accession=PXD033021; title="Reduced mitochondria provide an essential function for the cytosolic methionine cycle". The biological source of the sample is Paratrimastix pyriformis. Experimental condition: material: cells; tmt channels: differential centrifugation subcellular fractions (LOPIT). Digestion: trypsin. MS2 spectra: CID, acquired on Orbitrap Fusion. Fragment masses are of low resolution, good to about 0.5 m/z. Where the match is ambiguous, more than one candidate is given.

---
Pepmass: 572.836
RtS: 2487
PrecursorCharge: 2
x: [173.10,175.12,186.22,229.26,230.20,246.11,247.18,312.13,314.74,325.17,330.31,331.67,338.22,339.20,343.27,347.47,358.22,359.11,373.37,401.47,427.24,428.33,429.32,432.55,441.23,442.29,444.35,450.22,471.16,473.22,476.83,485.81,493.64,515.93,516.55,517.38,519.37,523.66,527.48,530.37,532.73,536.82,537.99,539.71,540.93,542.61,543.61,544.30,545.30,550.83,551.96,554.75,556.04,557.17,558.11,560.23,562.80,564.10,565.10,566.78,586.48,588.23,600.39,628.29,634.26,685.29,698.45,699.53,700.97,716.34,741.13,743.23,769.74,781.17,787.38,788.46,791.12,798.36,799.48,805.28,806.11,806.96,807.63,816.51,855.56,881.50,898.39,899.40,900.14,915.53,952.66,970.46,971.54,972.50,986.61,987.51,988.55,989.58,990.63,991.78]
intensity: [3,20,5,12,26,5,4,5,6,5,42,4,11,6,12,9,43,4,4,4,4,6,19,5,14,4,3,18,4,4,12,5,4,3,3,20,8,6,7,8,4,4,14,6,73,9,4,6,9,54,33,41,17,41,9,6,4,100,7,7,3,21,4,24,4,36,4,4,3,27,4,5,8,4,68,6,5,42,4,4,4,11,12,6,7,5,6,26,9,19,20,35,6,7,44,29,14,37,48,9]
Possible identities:
1. [TMT6plex]-QAQAGLTAR 0.99
Chemical formula: C45[13C]4H86N15[15N]O15; Matched intensity: 41%; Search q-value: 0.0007
Fragment matches:
175.12  y1+
246.11  y2+
517.38  y5+
588.23  y6+
716.34  y7+
787.38  y8+
358.22  b1+
429.32  b2+
557.17  b3+
628.29  b4+
685.29  b5+
798.36  b6+
899.40  b7+
970.46  b8+
881.50  b7-H2O+
330.31  a1+
564.10  parent-H2O++
359.11  b1+ iso1
558.11  b3+ iso1
788.46  y8+ iso1
799.48  b6+ iso1
971.54  b8+ iso1